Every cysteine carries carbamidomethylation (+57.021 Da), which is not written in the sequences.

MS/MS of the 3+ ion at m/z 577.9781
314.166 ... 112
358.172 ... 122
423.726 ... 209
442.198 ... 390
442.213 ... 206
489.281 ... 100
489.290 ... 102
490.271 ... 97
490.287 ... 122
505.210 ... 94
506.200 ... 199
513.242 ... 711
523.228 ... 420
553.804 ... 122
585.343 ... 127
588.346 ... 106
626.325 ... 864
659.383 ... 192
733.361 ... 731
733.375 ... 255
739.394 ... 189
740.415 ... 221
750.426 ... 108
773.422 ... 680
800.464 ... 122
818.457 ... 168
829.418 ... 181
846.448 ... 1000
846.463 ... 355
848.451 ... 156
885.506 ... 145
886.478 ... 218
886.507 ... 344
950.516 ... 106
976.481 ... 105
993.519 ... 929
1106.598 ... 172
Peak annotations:
513.24 y6
626.33 y7 +I
886.48 y9 +FI
523.23 b5
733.36 b7 +PL
846.45 b8 +I
423.73 b8++
993.52 b9 +F
1106.60 b10 +I
553.80 b10++
505.21 b5-H2O
506.20 b5-NH3
829.42 b8-NH3
976.48 b9-NH3
818.46 a8
Rank 1: QDHAAPLIFIIAGTGAH
ID confidence: 0.90
Mods: none; Formula: C79H122N22O22; Monoisotopic mass: 1730.9104 Da; Precursor error: +1.2 ppm; Residues the ladder does not order: Q1-A5, P6-L7, A12-H17

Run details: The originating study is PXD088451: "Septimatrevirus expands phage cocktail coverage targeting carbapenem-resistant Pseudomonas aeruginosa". The protease used was trypsin. MS instrument: timsTOF HT.